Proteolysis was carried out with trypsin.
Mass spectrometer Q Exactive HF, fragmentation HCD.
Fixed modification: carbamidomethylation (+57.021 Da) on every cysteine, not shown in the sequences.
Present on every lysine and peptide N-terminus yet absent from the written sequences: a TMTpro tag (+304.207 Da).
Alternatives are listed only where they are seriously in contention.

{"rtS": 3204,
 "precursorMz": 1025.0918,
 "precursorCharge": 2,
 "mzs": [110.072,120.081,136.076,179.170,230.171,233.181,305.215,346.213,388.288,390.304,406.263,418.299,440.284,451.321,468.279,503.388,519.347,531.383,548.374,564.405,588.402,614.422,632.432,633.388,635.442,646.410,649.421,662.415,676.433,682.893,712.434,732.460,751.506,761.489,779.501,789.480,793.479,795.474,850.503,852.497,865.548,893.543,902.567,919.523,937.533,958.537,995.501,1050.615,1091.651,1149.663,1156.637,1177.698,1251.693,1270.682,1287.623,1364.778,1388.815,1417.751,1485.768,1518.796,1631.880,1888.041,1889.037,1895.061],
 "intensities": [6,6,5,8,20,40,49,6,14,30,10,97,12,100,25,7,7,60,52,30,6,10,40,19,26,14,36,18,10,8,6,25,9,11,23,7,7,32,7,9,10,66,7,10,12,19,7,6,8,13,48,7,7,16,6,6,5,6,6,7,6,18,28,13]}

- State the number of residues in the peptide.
  12 residues long.

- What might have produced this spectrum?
  LLTFNPTYCALK (prob. 0.99)

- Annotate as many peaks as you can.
  120.081,imm(F)
136.076,imm(Y)
305.215,intact tag
390.304,a1
418.299,b1
451.321,y1
503.388,a2
531.383,b2
564.405,y2
614.422,b3-H2O
632.432,b3
635.442,y3
751.506,a4
761.489,b4-H2O
779.501,b4
795.474,y4
865.548,a5
893.543,b5
958.537,y5
1091.651,b7
1156.637,y7
1270.682,y8
1417.751,y9
1485.768,b10
1518.796,y10
1631.880,y11